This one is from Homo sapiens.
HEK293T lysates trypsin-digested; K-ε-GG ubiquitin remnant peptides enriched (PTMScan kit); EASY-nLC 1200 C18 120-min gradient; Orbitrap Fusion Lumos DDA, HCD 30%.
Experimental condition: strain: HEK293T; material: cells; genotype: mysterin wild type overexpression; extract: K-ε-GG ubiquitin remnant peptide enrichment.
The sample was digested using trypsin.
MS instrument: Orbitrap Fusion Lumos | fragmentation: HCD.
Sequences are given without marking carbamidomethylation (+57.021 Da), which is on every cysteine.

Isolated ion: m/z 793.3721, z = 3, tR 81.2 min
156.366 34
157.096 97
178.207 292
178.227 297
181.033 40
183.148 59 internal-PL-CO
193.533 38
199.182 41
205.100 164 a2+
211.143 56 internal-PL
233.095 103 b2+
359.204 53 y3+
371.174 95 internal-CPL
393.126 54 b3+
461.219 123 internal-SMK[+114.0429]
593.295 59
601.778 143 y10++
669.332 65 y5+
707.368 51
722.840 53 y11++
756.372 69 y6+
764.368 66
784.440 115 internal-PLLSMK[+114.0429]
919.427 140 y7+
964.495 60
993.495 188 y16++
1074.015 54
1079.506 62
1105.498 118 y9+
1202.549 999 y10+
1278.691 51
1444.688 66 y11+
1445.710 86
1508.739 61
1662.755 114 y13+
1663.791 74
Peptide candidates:
- TMCPLLSMK[+114.0429]PGEYSYFSPR (confidence 0.99)
Modifications: a diglycine remnant of ubiquitin on K9 | Molecular formula: C105H160N26O31S3 | Precursor error: +1.7 ppm | Matched intensity: 66% | Bond coverage: 10 of 18 | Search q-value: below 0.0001 | Source protein: Condensin complex subunit 2 (NCAPH, Q15003) | Protein positions: 416-434 | Protein's organism: Homo sapiens | Measured neutral mass: 2377.094 Da | Order not fixed by the main ion series: T1-M2, P4-L6, S7-M8, G11-E12, Y15-F16, S17-R19